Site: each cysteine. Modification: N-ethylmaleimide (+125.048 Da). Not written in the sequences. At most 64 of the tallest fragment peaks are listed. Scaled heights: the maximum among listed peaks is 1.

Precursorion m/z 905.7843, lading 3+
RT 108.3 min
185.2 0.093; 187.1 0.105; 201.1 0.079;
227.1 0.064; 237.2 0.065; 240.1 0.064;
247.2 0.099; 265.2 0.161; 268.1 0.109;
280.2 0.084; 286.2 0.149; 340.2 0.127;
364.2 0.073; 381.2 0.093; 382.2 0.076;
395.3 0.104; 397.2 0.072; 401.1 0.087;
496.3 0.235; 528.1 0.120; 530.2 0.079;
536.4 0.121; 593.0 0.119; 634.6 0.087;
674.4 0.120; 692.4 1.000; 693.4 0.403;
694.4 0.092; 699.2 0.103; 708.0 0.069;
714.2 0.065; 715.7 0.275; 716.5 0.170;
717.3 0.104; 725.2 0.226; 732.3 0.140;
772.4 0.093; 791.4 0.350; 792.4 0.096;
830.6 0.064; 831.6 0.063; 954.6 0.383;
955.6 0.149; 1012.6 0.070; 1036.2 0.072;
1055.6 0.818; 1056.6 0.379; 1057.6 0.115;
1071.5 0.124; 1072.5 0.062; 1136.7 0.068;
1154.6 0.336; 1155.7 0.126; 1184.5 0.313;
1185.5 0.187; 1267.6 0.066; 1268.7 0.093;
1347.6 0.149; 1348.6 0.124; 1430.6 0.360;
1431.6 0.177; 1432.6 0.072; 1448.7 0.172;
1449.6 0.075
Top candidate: [Acetyl]-NEDEDSPNKLYTLVTYVPVTTFK
Est. probability: 0.40
Close rivals: other (confidence 0.60)
Measured neutral mass: 2714.331 Da
Ions assigned:
m/z 395.3: y(3)
m/z 496.3: y(4)
m/z 692.4: y(6)
m/z 791.4: y(7)
m/z 954.6: y(8)
m/z 1055.6: y(9)
m/z 1154.6: y(10)
m/z 634.6: y(11) 2+
m/z 1036.2: y(18) 2+
m/z 286.2: b(2)
m/z 401.1: b(3)
m/z 201.1: b(3) 2+
m/z 530.2: b(4)
m/z 732.3: b(6)
m/z 1071.5: b(9)
m/z 536.4: b(9) 2+
m/z 1184.5: b(10)
m/z 593.0: b(10) 2+
m/z 1347.6: b(11)
m/z 1448.7: b(12)
m/z 725.2: b(12) 2+
m/z 1012.6: b(17) 2+
m/z 1136.7: y(10)-H2O
m/z 268.1: b(2)-H2O
m/z 714.2: b(6)-H2O
m/z 1430.6: b(12)-H2O
m/z 674.4: b(11) 2+ or y(6)-H2O
m/z 772.4: b(13)-H2O 2+ or y(20) 3+
m/z 693.4: y(6) iso1
m/z 792.4: y(7) iso1
m/z 955.6: y(8) iso1
m/z 1056.6: y(9) iso1
m/z 1072.5: b(9) iso1
m/z 1155.7: y(10) iso1
m/z 1185.5: b(10) iso1
m/z 1348.6: b(11) iso1
m/z 1431.6: b(12)-H2O iso1
m/z 1449.6: b(12) iso1

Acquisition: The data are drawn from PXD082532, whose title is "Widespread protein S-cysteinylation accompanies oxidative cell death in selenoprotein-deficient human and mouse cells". Organisms in this study: Homo sapiens and Mus musculus. Experimental condition: extract: in-gel tryptic digest. Cleavage enzyme: trypsin. Tandem mass spectra were obtained on Orbitrap Fusion Lumos by means of HCD fragmentation. Fragment masses are of low resolution, good to about 0.5 m/z.